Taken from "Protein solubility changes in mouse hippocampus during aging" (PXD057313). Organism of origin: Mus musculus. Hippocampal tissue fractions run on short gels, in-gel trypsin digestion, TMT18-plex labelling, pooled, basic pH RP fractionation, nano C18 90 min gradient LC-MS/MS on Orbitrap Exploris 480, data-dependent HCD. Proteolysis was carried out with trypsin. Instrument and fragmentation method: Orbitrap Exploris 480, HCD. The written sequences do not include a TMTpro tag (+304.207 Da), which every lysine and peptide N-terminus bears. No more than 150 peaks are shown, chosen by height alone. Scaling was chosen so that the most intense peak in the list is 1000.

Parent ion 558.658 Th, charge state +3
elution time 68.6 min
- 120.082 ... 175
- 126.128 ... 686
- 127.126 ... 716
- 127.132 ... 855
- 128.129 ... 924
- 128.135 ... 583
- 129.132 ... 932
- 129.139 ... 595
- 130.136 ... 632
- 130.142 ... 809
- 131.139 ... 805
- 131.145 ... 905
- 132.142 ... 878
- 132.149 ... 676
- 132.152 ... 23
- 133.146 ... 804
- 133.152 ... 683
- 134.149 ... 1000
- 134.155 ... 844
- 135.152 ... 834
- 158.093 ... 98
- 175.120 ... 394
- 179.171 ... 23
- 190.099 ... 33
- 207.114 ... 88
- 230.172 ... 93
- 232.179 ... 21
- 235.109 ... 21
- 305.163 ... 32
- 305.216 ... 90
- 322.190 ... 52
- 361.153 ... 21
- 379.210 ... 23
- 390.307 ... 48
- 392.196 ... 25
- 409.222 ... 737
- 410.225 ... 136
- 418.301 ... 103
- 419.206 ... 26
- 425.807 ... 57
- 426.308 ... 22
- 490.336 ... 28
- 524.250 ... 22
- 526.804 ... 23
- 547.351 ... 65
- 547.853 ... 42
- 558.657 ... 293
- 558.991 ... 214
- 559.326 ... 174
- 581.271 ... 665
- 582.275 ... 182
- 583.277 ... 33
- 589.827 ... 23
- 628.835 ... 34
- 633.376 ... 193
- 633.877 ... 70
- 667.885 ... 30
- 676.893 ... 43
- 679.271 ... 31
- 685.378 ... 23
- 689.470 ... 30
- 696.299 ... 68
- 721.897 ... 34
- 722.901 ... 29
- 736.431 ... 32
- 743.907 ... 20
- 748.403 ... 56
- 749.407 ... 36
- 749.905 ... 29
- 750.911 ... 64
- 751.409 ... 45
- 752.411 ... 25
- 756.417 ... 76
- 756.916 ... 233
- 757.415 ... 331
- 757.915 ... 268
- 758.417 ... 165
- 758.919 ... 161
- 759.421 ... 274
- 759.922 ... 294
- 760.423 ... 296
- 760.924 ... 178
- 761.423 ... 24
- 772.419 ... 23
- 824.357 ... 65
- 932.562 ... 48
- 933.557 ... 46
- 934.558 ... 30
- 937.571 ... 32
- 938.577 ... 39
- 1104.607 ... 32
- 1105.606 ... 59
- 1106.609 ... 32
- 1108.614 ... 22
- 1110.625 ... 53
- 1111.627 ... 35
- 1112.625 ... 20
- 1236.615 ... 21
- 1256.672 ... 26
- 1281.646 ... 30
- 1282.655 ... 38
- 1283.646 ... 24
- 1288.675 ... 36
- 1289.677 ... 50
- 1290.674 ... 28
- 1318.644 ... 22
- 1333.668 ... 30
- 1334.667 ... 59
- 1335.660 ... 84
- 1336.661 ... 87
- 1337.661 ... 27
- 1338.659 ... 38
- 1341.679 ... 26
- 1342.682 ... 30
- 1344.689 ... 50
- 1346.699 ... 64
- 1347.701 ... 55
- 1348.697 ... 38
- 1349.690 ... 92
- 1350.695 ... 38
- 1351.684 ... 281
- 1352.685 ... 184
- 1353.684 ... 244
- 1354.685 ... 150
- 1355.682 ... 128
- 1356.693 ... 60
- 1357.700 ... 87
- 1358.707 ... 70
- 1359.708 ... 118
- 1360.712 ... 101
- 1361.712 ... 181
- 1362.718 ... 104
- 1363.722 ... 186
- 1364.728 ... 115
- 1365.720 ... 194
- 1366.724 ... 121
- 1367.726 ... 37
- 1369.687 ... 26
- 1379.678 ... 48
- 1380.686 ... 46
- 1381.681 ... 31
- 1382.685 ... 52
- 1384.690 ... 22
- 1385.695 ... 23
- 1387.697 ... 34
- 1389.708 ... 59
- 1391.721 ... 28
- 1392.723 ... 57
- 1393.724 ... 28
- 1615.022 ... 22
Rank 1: LKQDGDSFR (confidence 99%)
Modifications: only the fixed ones | Elemental formula: C61[13C]14H122N16[15N]4O22 | Monoisotopic mass: 1672.9394 Da | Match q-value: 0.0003 | Taxon: Mus musculus | Observed mass: 1672.952 Da
Ions assigned:
y1	175.120
y2	322.190
y3	409.222
y4	524.250
y5	581.271
y6	696.299
y7	824.357
y8	1256.672
y8++	628.835
b1	418.301
b2++	425.807
b4++	547.351
b6++	633.376
b7++	676.893
y1-NH3	158.093
y2-NH3	305.163
y3-NH3	392.196
y6-NH3	679.271
b7-H2O++	667.885
a1	390.307
parent+++	558.657
imm(F)	120.082
tag ion	305.216
reporter	126.128
reporter	127.126
reporter	127.132
reporter	128.129
reporter	128.135
reporter	129.132
reporter	129.139
reporter	130.136
reporter	130.142
reporter	131.139
reporter	131.145
reporter	132.142
reporter	132.149
reporter	132.152
reporter	133.146
reporter	133.152
reporter	134.149
reporter	134.155
reporter	135.152
y3 isotope	410.225
b2++ isotope	426.308
b4++ isotope	547.853
parent+++ isotope	558.991
parent+++ 2nd isotope	559.326
y5 isotope	582.275
y5 2nd isotope	583.277
b6++ isotope	633.877